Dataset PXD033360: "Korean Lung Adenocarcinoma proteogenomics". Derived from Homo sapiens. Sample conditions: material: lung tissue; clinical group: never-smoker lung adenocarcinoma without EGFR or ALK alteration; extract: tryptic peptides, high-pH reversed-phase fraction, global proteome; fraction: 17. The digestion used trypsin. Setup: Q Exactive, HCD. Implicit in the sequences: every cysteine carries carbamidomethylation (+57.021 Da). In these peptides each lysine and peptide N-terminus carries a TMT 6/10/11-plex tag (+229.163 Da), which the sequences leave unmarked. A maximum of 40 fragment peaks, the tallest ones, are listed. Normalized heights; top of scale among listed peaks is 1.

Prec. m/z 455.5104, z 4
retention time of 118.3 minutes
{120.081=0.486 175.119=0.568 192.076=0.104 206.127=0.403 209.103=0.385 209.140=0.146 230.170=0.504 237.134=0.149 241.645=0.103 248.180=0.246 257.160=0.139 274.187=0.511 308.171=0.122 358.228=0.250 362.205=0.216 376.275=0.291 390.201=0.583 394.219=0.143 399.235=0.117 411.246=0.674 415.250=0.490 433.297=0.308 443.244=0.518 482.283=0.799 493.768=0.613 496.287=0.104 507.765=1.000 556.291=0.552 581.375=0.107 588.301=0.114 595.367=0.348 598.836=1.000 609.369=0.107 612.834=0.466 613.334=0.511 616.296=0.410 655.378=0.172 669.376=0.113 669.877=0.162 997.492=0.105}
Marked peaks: y1 +R = 175.119 | y2 +V = 274.187 | y3 +H = 411.246 | y3^2 = 206.127 | y4 +A = 482.283 | y4^2 = 241.645 | y5 +L = 595.367 | b1 +C = 390.201 | b3 +PE = 616.296 | b5^2 +LR = 443.244 | b6^2 +E = 507.765 | b7^2 +P = 556.291 | b8^2 +L = 612.834 | b9^2 +L = 669.376 | y2-NH3 = 257.160 | y3-NH3 = 394.219 | b6-NH3 = 997.492 | a1 = 362.205 | a3 = 588.301 | internal AH = 209.103 | internal HV-CO = 209.140 | internal HV = 237.134 | internal AHV = 308.171 | internal ELR = 399.235 | internal PELR = 496.287 | whole tag = 230.170 | b8^2 isotope = 613.334 | b9^2 isotope = 669.877
Call: CPELREPLLAHVR - very strong, 99%
Modifications: only the fixed ones
Calculated monoisotopic mass: 1818.0137 Da
Mass error: -0.7 ppm
Bonds covered: 10 of 12
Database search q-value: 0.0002
Protein match: Symplekin (SYMPK, Q92797)
Taxon: Homo sapiens
Stretches of unproven order: P2-E3, L4-R5